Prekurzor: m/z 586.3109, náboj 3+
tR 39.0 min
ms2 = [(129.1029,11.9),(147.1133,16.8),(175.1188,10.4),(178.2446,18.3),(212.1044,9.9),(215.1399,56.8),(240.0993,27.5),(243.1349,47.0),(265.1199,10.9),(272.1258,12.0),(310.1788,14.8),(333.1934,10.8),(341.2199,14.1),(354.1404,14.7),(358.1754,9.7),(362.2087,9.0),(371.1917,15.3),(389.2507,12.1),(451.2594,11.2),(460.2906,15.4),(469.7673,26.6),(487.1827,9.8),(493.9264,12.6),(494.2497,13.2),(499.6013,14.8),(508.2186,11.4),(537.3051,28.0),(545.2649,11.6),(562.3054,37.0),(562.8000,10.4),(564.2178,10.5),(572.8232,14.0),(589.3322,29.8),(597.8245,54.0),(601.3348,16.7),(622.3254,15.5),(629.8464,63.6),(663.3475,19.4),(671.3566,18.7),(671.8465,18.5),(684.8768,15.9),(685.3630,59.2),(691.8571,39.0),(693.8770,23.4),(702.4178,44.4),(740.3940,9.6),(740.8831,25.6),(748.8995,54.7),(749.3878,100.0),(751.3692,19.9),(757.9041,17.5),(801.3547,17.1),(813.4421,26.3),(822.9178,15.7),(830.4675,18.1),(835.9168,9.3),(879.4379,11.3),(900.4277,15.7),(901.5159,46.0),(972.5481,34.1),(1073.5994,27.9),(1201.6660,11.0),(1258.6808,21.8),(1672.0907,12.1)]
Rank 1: LEQQGGATAAQLEANKK, probability 0.99
Mods: none
Precursor error: -0.4 ppm
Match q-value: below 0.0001
Neutral mass: 1755.911 Da
Order taken from the database: L1-E2, N15-K16
Interpreted peaks: 129.1029 y1-H2O; 147.1133 y1; 215.1399 a2; 243.1349 b2; 371.1917 b3; 389.2507 y3; 451.2594 y8(2+); 460.2906 y4; 537.3051 y10(2+); 572.8232 y11(2+); 589.3322 y5; 601.3348 y12(2+); 629.8464 y13(2+); 684.8768 y14-H2O(2+); 685.3630 y14-NH3(2+); 693.8770 y14(2+); 702.4178 y6; 748.8995 y15-H2O(2+); 749.3878 y15-NH3(2+); 757.9041 y15(2+); 813.4421 y7-NH3; 830.4675 y7; 901.5159 y8; 972.5481 y9; 1073.5994 y10; 1201.6660 y12; 1258.6808 y13

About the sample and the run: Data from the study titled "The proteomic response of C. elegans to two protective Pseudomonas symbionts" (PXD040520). Derived from Caenorhabditis elegans. Sample details: material: whole body; genotype: wild type; treatment: Escherichia coli OP50 (control); time: 12 h post L4 (young adult); medium: peptone-free medium plates. Digestion protease: trypsin. Fragmentation: HCD; instrument: Orbitrap Fusion Lumos.